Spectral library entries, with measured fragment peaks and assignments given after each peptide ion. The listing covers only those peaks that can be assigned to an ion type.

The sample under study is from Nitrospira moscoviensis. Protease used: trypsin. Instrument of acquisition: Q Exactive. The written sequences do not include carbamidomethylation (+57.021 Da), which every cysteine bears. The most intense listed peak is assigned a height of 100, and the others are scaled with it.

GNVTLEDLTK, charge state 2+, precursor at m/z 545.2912
84.0447, 7 imm E-18
84.0809, 12 imm K-17
86.0966, 68 imm L/I
87.0556, 6 imm N
88.0395, 7 imm D
102.0551, 4 imm E
129.1019, 15 y1-18
130.0859, 10 y1-17
144.0761, 6 a2
147.1125, 15 y1
155.0444, 23 b2-17
172.0708, 100 b2
230.1484, 6 y2-18
243.1447, 4 a3
248.1591, 16 y2
254.1129, 8 b3-17
271.1387, 9 b3
312.1518, 6 int. DLT-18
330.1626, 5 int. DLT
343.2314, 3 y3-18
358.1574, 12 int. LED
361.2427, 15 y3
459.2064, 13 int. TLED
476.2726, 14 y4
605.3114, 16 y5
718.3981, 22 y6
819.4431, 34 y7
Conf.: firm

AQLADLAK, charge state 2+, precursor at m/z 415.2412
84.0446, 12 imm Q-17
84.0810, 38 imm K-17
86.0966, 100 imm L/I
88.0401, 5 imm D
101.0708, 13 imm Q
129.1020, 33 y1-18
130.0862, 13 y1-17
147.1120, 43 y1
183.0757, 31 b2-17
200.1020, 47 b2
200.1389, 5 y2-18
201.1232, 11 y2-17
218.1487, 27 y2
300.1535, 33 int. LAD
331.2329, 13 y3
370.7160, 7 y7-18^2
371.1903, 6 int. ADLA
446.2574, 6 y4
517.2945, 15 y5
630.3768, 20 y6
Conf.: firm

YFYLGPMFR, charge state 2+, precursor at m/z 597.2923
86.0966, 22 imm L/I
104.0523, 2 imm M
112.0865, 1 imm R-17
120.0803, 34 imm F
127.0864, 1 int. GP-28
136.0750, 100 imm Y
155.0806, 3 int. GP
158.0915, 2 y1-17
175.1181, 10 y1
229.0991, 2 int. PM
249.1582, 8 int. YL-28
268.1642, 1 int. LGP
275.6429, 1 y4^2
277.1534, 2 int. YL
283.1425, 66 a2
286.1198, 2 int. GPM
305.1583, 5 y2-17
311.1372, 33 b2
322.1855, 2 y2
334.1760, 1 int. YLG
376.1660, 1 int. PMF
433.1847, 2 int. GPMF
474.1997, 3 b3
533.2521, 3 y4-17
550.2778, 10 y4
590.2724, 6 y5-17
607.2986, 35 y5
720.3824, 22 y6
866.4128, 1 y7-17
883.4437, 32 y7
1030.5029, 4 y8
Conf.: firm

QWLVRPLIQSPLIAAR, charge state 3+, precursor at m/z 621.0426
159.0909, 45 imm W
175.1179, 98 y1
297.1313, 31 b2-18
300.1697, 20 y3-17
317.1938, 24 y3
411.2063, 24 b3-17
430.2756, 35 y4
558.8414, 24 b9-18^2
615.0394, 66 p-18^3
640.4101, 100 y6
666.3722, 25 b5-17
667.9250, 27 y12^2
717.4509, 28 y13^2
717.9567, 30 y13^2 iso1
727.4445, 60 y7
773.9932, 68 y14^2
774.4938, 81 y14^2 iso1
855.4984, 29 y8
867.0173, 21 y15^2
876.5139, 21 b7-17
1178.7112, 24 y11
Conf.: firm

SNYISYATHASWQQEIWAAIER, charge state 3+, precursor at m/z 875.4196
181.1073, 3 int. HA-28
184.0714, 3 b2-18
185.0547, 8 b2-17
201.1222, 5 int. IS
202.0813, 100 b2
209.1022, 6 int. HA
223.1064, 4 int. SY-28
239.1129, 7 int. TH
240.0969, 5 int. QE-18
249.1586, 9 int. YI-28
251.1016, 6 int. SY
257.1236, 3 int. QQ
258.1053, 4 int. QE
277.1524, 2 int. YI
278.1136, 4 int. NY
287.1350, 6 y2-17
296.1330, 4 int. HAS
304.1607, 11 y2
310.1493, 8 int. ATH
329.1595, 6 int. WAA
337.1494, 7 a3
346.1756, 3 int. YIS-18
348.1192, 4 b3-17
364.1872, 3 int. YIS
365.1436, 55 b3
381.1858, 3 int. ATHA
417.2439, 10 y3
478.2294, 4 b4
488.2817, 23 y4
530.2318, 3 int. SWQQ
559.3165, 34 y5
728.3634, 5 y6-17
745.3957, 65 y6
858.4794, 27 y7
862.9196, 4 y14^2
863.4262, 7 y14^2 iso1
940.4622, 4 y16-17^2
987.5208, 22 y8
1065.0151, 3 y18-18^2
1074.0129, 6 y18^2
1098.5564, 6 y9-17
1108.4990, 6 b10
1115.5795, 25 y9
1195.5317, 5 b11
1226.6208, 7 y10-17
1243.6428, 11 y10
1429.7189, 10 y11
1499.7217, 4 y12-17
1509.6591, 3 b13
1516.7432, 27 y12
1570.7479, 4 y13-17
1587.7849, 15 y13
Conf.: firm